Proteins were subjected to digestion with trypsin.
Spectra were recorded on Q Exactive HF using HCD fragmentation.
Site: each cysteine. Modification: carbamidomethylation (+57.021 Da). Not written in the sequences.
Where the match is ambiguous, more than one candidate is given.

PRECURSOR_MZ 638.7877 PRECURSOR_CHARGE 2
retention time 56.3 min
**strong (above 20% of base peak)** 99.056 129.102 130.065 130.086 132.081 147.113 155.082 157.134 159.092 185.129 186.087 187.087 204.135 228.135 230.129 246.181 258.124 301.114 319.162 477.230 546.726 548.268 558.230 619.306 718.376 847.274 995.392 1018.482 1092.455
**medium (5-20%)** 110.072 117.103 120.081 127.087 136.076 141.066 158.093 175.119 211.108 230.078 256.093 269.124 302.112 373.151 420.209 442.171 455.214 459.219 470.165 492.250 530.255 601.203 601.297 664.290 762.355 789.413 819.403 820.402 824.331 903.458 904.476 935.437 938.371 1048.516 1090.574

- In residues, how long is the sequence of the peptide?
  12 residues long.

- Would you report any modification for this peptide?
  The answer is no.

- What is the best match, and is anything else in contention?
    ALPGNCGDMDVK - very strong

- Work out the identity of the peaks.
  129.102 [y_1-18]; 130.086 [y_1-17]; 147.113 [y_1]; 157.134 [a_2]; 185.129 [b_2]; 246.181 [y_2]; 269.124 [internal-PGN]; 492.250 [y_4]; 546.726 [y_10(2+)]; 601.203 [internal-PGNCGD]; 824.331 [y_7]; 938.371 [y_8]; 995.392 [y_9]; 1092.455 [y_10]
Another precursor seems to contribute: AWDNAVAAGTDGK (2+, m/z 638.30): 204.135 [y_2]; 258.124 [b_2]; 319.162 [y_3]; 373.151 [b_3]; 420.209 [y_4]; 477.230 [y_5]; 548.268 [y_6]; 558.230 [b_5]; 619.306 [y_7]; 718.376 [y_8]; 789.413 [y_9]; 903.458 [y_10]; 1018.482 [y_11]